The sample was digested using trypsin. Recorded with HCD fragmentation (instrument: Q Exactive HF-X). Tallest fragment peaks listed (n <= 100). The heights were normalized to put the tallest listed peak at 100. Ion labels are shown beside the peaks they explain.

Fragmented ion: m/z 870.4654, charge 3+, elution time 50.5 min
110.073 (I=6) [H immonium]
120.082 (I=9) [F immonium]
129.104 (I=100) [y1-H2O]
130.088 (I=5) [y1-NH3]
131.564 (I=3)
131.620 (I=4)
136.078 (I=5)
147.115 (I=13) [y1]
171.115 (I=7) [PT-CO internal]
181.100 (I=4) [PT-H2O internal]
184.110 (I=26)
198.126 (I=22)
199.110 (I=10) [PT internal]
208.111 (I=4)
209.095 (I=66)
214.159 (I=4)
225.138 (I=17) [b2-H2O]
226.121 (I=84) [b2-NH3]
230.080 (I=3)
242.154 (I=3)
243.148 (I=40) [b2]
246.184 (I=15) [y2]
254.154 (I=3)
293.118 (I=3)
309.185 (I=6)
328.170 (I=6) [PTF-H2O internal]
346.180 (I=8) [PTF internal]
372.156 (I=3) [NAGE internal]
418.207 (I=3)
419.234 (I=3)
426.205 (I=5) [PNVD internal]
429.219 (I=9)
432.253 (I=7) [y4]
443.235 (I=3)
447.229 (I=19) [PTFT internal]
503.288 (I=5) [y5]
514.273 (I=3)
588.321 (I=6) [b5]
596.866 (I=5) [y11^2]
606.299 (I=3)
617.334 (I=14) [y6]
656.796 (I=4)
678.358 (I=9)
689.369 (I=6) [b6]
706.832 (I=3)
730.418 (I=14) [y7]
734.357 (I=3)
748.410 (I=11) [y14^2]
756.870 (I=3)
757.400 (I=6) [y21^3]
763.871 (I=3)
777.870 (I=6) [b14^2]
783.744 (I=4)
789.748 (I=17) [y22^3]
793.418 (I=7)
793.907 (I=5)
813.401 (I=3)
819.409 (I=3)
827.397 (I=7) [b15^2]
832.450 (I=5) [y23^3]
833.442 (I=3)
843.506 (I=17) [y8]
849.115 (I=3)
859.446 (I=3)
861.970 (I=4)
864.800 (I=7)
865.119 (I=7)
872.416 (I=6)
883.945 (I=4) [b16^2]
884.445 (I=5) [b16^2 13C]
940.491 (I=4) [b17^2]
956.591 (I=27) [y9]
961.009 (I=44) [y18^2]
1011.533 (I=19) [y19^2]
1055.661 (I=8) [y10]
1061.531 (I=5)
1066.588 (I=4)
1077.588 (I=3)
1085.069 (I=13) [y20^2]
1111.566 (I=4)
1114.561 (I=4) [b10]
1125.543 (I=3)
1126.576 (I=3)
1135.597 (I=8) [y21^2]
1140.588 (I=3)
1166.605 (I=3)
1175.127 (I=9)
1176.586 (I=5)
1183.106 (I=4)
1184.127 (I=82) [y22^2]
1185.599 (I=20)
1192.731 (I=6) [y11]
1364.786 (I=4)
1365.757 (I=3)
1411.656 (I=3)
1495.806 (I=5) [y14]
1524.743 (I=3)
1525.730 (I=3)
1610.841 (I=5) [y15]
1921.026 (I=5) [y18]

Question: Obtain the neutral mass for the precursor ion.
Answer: 2608.374 Da, calculated as (m/z − 1.00728) × 3.

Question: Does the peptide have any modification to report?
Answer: Nope.

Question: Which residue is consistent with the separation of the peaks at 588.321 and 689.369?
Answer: Peak-to-peak difference 101.048; matches threonine (T), residue mass 101.048.

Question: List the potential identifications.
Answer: NKPTFTPNVDMGDHVIIINAGEVK
Chance of being right: 0.99